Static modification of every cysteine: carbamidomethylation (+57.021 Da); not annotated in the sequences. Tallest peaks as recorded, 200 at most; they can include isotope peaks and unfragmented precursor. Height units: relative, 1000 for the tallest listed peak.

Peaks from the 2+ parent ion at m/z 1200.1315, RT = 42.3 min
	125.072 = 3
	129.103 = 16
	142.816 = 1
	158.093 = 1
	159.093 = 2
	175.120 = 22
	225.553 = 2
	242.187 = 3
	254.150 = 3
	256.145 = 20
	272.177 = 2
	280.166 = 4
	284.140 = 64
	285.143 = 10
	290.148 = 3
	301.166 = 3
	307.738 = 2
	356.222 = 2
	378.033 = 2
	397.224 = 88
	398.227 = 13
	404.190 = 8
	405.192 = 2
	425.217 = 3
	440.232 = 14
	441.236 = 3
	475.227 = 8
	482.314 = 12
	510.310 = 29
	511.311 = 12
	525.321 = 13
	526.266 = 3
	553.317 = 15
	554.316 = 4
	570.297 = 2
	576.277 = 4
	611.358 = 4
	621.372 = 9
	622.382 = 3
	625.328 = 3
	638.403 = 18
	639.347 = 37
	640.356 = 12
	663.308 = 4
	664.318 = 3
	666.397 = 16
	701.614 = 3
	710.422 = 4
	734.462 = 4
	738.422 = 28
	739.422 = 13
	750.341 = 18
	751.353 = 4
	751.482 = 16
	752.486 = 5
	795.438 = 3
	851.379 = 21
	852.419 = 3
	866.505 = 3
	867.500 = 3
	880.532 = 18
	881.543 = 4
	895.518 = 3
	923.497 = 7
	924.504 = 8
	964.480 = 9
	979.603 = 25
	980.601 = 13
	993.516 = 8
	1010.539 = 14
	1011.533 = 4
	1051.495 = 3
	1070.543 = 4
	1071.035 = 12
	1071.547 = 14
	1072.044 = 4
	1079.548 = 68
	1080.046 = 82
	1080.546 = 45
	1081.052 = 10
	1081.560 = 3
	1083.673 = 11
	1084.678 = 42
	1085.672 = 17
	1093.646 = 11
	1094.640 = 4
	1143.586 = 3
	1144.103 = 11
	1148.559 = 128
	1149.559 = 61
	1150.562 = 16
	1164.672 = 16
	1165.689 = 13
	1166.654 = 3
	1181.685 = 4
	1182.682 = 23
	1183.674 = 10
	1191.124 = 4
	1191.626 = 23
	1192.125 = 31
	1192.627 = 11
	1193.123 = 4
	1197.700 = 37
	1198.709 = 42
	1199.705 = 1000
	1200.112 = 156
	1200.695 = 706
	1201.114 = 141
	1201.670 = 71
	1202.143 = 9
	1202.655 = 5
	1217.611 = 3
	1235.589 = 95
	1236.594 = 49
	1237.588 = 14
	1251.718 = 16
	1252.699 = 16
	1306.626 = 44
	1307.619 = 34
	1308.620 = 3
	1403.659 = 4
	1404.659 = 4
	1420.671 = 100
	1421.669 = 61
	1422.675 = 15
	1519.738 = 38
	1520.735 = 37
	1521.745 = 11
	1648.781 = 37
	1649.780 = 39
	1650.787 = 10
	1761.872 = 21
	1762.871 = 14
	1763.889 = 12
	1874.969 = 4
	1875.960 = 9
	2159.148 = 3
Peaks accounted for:
- y1-NH3, 158.093
- immonium W, 159.093
- y1, 175.120
- b2, 242.187
- int. PW-CO, 256.145
- int. PW, 284.140
- int. PW isotope, 285.143
- y2, 290.148
- int. LIE, 356.222
- int. PWL, 397.224
- int. PWL isotope, 398.227
- y3, 404.190
- y3 isotope, 405.192
- y4, 475.227
- int. PWLI, 510.310
- int. PWLI isotope, 511.311
- b4, 525.321
- y5, 576.277
- b5-NH3, 621.372
- b5, 638.403
- y6, 663.308
- y6 isotope, 664.318
- b6-NH3, 734.462
- int. PWLIEV, 738.422
- int. PWLIEV isotope, 739.422
- y7, 750.341
- b6, 751.482
- b6 isotope, 752.486
- y8, 851.379
- b7, 880.532
- b7 isotope, 881.543
- y9, 964.480
- b8, 979.603
- b8 isotope, 980.601
- y10, 1051.495
- y20-H2O 2+, 1070.543
- y20-NH3 2+, 1071.035
- y20 2+, 1079.548
- y20 2+ isotope, 1080.046
- y20 2+ 2nd isotope, 1080.546
- y20 2+ 3rd isotope, 1081.052
- b9, 1093.646
- y21 2+, 1143.586
- y11, 1148.559
- y11 isotope, 1149.559
- y11 2nd isotope, 1150.562
- b10, 1164.672
- p-H2O 2+, 1191.124
- p-NH3 2+, 1191.626
- p-NH3 2+ isotope, 1192.125
- p-NH3 2+ 2nd isotope, 1192.627
- p-NH3 2+ 3rd isotope, 1193.123
- y12, 1235.589
- y12 isotope, 1236.594
- y12 2nd isotope, 1237.588
- b11, 1251.718
- y13, 1306.626
- y13 isotope, 1307.619
- y13 2nd isotope, 1308.620
- y14-NH3, 1403.659
- y14-NH3 isotope, 1404.659
- y14, 1420.671
- y14 isotope, 1421.669
- y14 2nd isotope, 1422.675
- y15, 1519.738
- y15 isotope, 1520.735
- y15 2nd isotope, 1521.745
- y16, 1648.781
- y16 isotope, 1649.780
- y16 2nd isotope, 1650.787
- y17, 1761.872
- y17 isotope, 1762.871
- y17 2nd isotope, 1763.889
- y18, 1874.969
- y18 isotope, 1875.960
Candidate: LKPWLIEVNASPSLTSSTANDR, probability 99%
Mass error: -0.3 ppm
Explained intensity: 40%
From protein: Polyglutamylase complex subunit TTLL1 (TTLL1, O95922)
Taxon: Homo sapiens
Measured neutral mass: 2398.248 Da
Residues the ladder does not order: P3-W4

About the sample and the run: Organism(s): Homo sapiens. The sample was digested using trypsin. The technique used to fragment the peptides was HCD.